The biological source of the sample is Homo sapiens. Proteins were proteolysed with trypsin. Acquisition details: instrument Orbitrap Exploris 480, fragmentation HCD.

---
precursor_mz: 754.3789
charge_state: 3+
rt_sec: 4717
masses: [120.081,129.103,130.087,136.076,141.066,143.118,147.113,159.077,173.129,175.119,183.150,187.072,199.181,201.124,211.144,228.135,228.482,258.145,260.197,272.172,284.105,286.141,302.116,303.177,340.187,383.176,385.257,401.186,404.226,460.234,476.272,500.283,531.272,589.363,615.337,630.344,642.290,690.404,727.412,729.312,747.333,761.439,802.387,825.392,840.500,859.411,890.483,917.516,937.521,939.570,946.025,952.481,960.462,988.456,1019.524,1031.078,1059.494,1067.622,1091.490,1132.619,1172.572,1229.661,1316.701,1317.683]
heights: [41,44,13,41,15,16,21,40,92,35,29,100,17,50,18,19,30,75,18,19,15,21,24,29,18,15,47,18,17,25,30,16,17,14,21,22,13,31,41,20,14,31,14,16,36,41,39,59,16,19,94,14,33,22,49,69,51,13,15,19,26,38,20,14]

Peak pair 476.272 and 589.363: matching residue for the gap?
The spacing comes out at 113.091. That corresponds to leucine or isoleucine (L/I), residue mass 113.084.

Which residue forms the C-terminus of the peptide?
K = lysine.

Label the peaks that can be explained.
147.113,y(1) +K
260.197,y(2) +L
476.272,y(4) +SE
589.363,y(5) +L
690.404,y(6) +T
761.439,y(7) +A
890.483,y(8) +E
1019.524,y(9) +E
1132.619,y(10) +L
1229.661,y(11) +P
615.337,y(11)++
1316.701,y(12) +S
187.072,b(2) +GE
286.141,b(3) +V
129.103,y(1)-H2O
130.087,y(1)-NH3
159.077,a(2)
258.145,a(3)
284.105,int. PCT-H2O
302.116,int. PCT
340.187,int. PLE
401.186,int. VPCT

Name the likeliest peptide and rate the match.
{"GEVPCTVTSASPLEEATLSELK": "99%"}
Likely also present: SLGLGPGERVEVQVLNIDIPR, 3+, precursor 754.43. Ions: y(1) 175.119, b(2) 201.124, y(2) 272.172, y(3) 385.257, y(4) 500.283, y(6) 727.412, y(7) 840.500, y(8) 939.570, y(9) 1067.622